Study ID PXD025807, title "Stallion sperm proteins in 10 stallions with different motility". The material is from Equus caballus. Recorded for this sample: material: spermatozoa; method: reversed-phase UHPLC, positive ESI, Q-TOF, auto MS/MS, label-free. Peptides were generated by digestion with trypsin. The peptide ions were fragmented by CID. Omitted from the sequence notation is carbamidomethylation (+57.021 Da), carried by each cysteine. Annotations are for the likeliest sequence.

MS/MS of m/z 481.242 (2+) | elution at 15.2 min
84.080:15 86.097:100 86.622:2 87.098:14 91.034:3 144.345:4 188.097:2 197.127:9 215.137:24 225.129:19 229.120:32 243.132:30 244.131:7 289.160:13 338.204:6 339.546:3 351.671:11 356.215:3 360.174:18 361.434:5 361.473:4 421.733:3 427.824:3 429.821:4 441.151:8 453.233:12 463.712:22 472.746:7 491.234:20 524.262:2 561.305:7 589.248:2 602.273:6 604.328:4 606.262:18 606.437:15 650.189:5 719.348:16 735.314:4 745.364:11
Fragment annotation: y2 289.16, y4 491.23, y5 606.26, y6 719.35, y6++ 360.17, b2 243.13, b3 356.22, b3-H2O 338.20, b4-H2O 453.23, b5-H2O 524.26, a2 215.14, imm. L/I 86.10, imm. L/I M+1 87.10
Leading candidate: EILDAMNR (confidence 95%)
Modified residues: none
Calculated monoisotopic mass: 960.4699 Da
Explained intensity: 56%
Backbone bonds with an ion: 4 of 7
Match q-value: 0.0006
Observed mass: 960.469 Da
Order not shown by the fragments: E1-I2, A5-M6, N7-R8